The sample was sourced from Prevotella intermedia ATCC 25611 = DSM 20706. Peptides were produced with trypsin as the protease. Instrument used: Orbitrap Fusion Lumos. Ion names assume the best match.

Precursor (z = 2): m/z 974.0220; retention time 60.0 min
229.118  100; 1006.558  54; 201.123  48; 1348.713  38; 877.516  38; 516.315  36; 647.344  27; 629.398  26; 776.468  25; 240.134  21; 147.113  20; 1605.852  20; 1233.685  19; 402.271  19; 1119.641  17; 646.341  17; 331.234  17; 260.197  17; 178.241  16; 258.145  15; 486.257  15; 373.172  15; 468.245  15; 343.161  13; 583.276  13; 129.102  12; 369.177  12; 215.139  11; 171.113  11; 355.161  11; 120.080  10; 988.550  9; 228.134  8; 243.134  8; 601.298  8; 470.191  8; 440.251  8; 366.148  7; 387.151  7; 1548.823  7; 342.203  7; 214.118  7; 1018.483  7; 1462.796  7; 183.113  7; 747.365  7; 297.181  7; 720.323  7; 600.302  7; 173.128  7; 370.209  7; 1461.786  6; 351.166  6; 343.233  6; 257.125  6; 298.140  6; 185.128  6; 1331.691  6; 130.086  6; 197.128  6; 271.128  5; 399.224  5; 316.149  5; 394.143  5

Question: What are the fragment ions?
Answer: 120.080 is F immonium, 129.102 is y1-H2O, 130.086 is y1-NH3, 147.113 is y1, 171.113 is internal IG, 185.128 is internal AI, 201.123 is a2, 215.139 is internal EI-CO, 228.134 is internal NL, 229.118 is b2, 240.134 is internal IGS-H2O, 243.134 is internal EI, 257.125 is internal NAA, 258.145 is internal IGS, 260.197 is y2, 298.140 is internal SID-H2O, 316.149 is internal SID, 331.234 is y3, 342.203 is b3, 343.161 is internal IDN, 370.209 is internal LNAA, 373.172 is internal GSID, 399.224 is b4, 402.271 is y4, 468.245 is b5-H2O, 486.257 is b5, 516.315 is y5, 629.398 is y6, 776.468 is y7, 877.516 is y8, 988.550 is y9-H2O, 1006.558 is y9, 1119.641 is y10, 1233.685 is y11, 1331.691 is y12-NH3, 1348.713 is y12, 1461.786 is y13, 1462.796 is y13 isotope, 1548.823 is y14, 1605.852 is y15

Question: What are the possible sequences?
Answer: VEIGSIDNLETFLNAAIK (confident)

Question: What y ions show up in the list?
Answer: y1, y2, y3, y4, y5, y6, y7, y8, y9, y10, y11, y12, y13, y14 and y15.